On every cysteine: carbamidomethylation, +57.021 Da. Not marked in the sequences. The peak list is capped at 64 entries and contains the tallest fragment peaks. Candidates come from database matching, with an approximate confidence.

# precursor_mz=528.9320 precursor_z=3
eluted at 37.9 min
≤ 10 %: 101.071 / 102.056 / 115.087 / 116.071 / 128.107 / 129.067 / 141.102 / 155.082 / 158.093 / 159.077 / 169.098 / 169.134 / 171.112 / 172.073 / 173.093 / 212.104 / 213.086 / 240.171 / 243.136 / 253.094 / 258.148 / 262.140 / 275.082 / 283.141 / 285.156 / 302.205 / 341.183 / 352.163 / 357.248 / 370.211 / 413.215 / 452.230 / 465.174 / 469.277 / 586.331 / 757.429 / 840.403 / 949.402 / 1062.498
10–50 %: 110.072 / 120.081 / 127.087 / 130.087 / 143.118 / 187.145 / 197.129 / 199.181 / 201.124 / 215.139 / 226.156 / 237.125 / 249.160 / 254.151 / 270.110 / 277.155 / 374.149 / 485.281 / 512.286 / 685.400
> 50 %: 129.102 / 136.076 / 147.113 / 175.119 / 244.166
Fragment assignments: y1 +R 175.119; y5 485.281; y6 +T 586.331; y7 +V 685.400; b2 +NC 275.082; b3 +V 374.149; y1-17 158.093; y6-17^2 285.156; y8-17^2 370.211
Rank 1: NCVPGDVSAVTPGGVR
Confidence: probable
Alternatives: nothing close
Mods: only the fixed ones
Precursor mass error: +1.0 ppm
Cleavages seen: 6 of 15
Measured neutral mass: 1583.774 Da

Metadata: The biological material was derived from Phaeodactylum tricornutum. Sample conditions: strain: Pt1 CCMP2561; material: cells; time: 7 days. Digestion enzyme: trypsin. These are HCD spectra acquired on Q Exactive HF.